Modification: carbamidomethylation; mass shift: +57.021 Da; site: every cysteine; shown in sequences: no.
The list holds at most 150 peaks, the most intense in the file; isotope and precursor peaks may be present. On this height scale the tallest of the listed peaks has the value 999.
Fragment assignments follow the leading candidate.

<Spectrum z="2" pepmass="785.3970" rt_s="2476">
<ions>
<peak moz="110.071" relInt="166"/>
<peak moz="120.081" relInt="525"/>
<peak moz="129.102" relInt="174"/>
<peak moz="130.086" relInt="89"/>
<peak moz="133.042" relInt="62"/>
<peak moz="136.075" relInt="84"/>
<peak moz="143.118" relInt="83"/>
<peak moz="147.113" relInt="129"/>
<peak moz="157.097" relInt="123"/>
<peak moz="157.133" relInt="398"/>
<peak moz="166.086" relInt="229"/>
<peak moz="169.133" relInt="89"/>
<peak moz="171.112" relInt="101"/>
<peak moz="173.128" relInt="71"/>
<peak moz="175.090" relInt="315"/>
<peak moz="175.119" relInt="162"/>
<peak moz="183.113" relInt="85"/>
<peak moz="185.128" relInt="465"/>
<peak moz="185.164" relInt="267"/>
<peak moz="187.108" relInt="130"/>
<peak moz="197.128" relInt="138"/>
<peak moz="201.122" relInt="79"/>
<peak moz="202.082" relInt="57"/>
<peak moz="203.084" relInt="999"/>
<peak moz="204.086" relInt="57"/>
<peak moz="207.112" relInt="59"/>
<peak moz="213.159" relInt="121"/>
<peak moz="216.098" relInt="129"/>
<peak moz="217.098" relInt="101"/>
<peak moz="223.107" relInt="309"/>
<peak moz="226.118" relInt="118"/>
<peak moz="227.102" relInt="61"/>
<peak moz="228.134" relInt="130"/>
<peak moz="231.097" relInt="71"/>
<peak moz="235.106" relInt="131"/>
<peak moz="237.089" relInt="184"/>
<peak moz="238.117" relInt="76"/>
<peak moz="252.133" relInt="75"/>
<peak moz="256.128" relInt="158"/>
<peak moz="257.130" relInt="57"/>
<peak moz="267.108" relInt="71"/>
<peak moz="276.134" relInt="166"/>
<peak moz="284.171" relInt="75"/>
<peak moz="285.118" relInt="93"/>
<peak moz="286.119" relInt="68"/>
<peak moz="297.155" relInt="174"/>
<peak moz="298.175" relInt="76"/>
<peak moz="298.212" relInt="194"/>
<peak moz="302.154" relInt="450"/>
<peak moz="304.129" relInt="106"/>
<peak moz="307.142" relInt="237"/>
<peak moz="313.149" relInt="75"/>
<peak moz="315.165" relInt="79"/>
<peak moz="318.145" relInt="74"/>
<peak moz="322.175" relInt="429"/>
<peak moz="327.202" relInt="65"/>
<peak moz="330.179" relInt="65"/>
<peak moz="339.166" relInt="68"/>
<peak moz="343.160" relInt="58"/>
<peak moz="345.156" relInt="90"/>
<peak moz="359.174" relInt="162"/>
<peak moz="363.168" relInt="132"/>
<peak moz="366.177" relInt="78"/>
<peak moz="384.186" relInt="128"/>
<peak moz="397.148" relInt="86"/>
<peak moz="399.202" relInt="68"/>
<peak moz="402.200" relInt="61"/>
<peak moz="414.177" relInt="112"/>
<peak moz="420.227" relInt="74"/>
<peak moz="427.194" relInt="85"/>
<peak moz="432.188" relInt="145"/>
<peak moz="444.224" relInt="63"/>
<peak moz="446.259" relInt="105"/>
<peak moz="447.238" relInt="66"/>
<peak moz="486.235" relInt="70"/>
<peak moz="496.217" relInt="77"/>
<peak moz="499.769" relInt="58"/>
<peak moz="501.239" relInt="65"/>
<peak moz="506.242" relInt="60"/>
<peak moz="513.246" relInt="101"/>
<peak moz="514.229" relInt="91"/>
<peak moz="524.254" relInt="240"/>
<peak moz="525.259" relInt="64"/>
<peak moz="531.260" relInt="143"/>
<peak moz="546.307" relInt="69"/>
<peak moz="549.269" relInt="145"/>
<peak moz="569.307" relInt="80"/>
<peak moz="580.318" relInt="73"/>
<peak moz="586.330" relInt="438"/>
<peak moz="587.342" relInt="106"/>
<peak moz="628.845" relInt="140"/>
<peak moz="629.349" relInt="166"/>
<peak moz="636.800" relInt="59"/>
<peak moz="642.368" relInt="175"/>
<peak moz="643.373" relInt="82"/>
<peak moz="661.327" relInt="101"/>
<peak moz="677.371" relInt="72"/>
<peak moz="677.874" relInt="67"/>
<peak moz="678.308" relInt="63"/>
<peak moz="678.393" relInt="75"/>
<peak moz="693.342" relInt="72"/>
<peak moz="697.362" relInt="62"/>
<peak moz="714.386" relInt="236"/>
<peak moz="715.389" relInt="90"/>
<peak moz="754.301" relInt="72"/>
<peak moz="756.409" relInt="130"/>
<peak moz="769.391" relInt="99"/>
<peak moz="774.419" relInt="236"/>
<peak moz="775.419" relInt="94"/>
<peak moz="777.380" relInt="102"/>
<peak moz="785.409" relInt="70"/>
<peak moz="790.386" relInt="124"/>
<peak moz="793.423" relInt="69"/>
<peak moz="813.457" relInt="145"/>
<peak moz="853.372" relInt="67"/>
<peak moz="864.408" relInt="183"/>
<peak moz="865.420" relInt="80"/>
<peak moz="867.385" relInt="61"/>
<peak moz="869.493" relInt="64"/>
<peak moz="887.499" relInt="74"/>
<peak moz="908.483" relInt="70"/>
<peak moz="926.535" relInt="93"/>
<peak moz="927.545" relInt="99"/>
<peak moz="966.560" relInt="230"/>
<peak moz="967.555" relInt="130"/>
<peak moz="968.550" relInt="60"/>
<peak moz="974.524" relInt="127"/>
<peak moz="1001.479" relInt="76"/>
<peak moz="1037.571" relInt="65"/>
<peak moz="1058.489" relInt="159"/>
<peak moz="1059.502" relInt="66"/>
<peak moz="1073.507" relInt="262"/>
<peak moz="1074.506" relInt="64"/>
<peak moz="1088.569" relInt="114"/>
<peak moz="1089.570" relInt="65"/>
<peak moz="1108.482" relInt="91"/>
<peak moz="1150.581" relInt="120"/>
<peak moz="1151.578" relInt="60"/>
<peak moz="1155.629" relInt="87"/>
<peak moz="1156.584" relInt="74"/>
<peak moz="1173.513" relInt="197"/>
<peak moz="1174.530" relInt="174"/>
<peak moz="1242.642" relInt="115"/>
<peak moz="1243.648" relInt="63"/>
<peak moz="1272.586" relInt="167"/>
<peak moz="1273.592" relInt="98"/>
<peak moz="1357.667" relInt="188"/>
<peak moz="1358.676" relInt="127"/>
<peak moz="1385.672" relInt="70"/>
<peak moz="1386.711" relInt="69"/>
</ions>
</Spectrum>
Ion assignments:
147.113 → y_1 +K
307.142 → y_2 +C
420.227 → y_3 +L
549.269 → y_4 +E
678.308 → y_5 +E
777.380 → y_6 +V
864.408 → y_7 +S
1001.479 → y_8 +H
501.239 → y_8++
1058.489 → y_9 +G
1173.513 → y_10 +D
1272.586 → y_11 +V
636.800 → y_11++
1385.672 → y_12 +I
693.342 → y_12++
185.128 → b_2 +AI
298.212 → b_3 +I
793.423 → b_8
1150.581 → b_11 +VEE
129.102 → y_1-H2O
130.086 → y_1-NH3
531.260 → y_4-H2O
157.133 → a_2
110.071 → immonium H
133.042 → immonium C(cam)
1151.578 → b_11 iso1
1273.592 → y_11 iso1
Best candidate: AIIVDGHSVEELCK (99%)
Mods: only the fixed ones
Chemical formula: C67H112N18O23S
Theoretical neutral mass: 1568.7868 Da
Error: -4.7 ppm
Protein match: Transketolase (TKT, P29401)
Species: Homo sapiens
Peptide ends: one end was not made by the enzyme
Stretches of unproven order: A1-I2

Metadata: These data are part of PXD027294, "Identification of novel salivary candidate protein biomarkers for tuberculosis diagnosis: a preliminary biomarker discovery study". The specimen is from Homo sapiens. Experimental condition: material: saliva. Peptides were generated by digestion with trypsin. Instrument: Q Exactive; fragmentation: HCD.